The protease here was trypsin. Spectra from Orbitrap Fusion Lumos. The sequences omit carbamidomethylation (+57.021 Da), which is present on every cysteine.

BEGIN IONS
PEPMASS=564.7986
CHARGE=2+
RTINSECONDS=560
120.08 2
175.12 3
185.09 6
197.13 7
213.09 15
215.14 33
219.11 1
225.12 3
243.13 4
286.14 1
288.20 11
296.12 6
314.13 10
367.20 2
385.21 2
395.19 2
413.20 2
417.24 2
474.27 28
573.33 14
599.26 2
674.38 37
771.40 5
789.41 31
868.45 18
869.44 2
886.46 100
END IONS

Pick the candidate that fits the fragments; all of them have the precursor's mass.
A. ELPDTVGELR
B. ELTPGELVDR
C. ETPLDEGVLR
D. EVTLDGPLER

A fits best.

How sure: 99%
Peak assignments:
175.12  y1
185.09  internal PD-CO
213.09  internal PD
215.14  a2
225.12  b2-H2O
243.13  b2
286.14  internal VGE
288.20  y2
296.12  internal PDT-H2O
314.13  internal PDT
413.20  internal PDTV
417.24  y3
474.27  y4
573.33  y5
599.26  internal PDTVGE
674.38  y6
771.40  y7-H2O
789.41  y7
868.45  y8-H2O
869.44  y8-NH3
886.46  y8